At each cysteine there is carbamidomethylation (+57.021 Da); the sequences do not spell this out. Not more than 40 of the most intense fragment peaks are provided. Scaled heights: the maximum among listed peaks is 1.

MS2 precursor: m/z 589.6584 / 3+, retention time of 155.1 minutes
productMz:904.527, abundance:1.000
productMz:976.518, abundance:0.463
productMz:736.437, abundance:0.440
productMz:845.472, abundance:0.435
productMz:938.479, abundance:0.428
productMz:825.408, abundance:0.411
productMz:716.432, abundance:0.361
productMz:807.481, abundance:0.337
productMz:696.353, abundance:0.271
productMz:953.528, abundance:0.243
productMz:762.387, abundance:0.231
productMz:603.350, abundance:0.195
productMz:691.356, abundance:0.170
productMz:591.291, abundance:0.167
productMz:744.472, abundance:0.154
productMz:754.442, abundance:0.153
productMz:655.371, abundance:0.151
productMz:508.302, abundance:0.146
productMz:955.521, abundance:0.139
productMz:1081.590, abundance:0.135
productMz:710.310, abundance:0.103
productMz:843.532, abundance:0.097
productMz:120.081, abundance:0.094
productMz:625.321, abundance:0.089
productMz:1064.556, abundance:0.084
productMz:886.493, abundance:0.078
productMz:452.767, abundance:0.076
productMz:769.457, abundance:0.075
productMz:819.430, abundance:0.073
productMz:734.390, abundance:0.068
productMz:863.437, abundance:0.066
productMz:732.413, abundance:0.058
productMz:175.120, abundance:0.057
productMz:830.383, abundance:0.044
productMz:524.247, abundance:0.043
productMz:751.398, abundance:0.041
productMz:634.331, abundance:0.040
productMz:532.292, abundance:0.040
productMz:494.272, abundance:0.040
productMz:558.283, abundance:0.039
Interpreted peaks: y1 = 175.120 | y6 = 736.437 | y7 = 807.481 | y8 = 904.527 | y8++ = 452.767 | b7 = 634.331 | b8 = 691.356 | b9 = 762.387 | b10 = 863.437 | imm(F) = 120.081
Likeliest peptide: PHAGLGTGATPAFSTLLR
Estimated confidence: probable
Next best: n/a
Mods: none | Molecular formula: C79H127N23O23 | Intensity explained: 34% | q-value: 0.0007 | Protein: Ubiquitin family domain-containing protein (BN1205_035400, B9QGK9) | Position in protein: 318-335 | Organism: Toxoplasma gondii | Neutral mass: 1765.953 Da | Order not shown by the fragments: P1-T7, F13-L17

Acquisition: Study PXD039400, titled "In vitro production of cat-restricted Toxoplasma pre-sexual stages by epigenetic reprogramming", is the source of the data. The study covers Homo sapiens and Toxoplasma gondii RH. The study tests whether the transcription factors AP2XII-1 and AP2XI-2 repress merozoite genes in Toxoplasma tachyzoites. Human fibroblasts were infected with an RH strain in which both factors carry auxin-inducible degrons. The cells were treated with indole-3-acetic acid for 24, 32 or 48 h or mock-treated, and whole-proteome changes were measured in three biological replicates per condition. Sample conditions: strain: RH AP2XII-1 mAID / AP2XI-2 mAID; material: infected human foreskin fibroblast cells; genotype: AP2XII-1 and AP2XI-2 conditional double knockdown (auxin-inducible degron); treatment: indole-3-acetic acid (AP2 depletion); time: 48 h; medium: DMEM with 10% fetal bovine serum. The proteins had been digested by trypsin. What were the spectra measured on? Q Exactive HF.